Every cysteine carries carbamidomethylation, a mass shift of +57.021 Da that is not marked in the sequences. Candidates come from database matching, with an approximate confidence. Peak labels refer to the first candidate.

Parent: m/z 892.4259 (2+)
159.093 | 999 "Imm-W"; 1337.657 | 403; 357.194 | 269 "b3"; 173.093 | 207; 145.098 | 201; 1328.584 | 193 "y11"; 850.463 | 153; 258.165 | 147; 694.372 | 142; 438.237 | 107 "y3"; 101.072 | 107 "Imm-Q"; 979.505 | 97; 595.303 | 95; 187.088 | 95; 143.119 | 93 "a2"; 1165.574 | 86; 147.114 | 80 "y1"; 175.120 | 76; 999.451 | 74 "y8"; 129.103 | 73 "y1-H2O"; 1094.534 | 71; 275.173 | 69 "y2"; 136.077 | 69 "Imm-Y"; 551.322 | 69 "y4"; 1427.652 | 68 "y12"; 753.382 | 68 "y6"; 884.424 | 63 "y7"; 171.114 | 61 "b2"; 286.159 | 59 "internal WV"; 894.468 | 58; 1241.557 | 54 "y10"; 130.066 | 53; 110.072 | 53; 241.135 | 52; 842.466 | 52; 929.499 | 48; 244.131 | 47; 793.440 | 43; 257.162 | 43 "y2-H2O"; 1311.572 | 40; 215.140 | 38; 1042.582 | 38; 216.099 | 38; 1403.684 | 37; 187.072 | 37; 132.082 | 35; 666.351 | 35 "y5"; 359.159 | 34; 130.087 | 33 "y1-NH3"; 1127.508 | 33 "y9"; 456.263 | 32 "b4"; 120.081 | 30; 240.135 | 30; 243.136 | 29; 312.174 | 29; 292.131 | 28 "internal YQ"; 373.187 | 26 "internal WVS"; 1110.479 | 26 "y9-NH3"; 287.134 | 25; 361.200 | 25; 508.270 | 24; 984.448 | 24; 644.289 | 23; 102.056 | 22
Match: GIWVSNQDMSDLYQK, confident
Modified residues: none
Molecular formula: C78H118N20O26S
Error: +7.0 ppm
Bond coverage: 13 of 14
Measured neutral mass: 1782.837 Da
Order taken from the database: G1-I2

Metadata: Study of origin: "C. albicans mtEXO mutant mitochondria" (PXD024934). Species sampled: Candida albicans. The sample: material: isolated mitochondria; extract: FASP trypsin digest. The proteins were cleaved with trypsin. Instrument: LTQ Orbitrap Elite (fragmentation by HCD).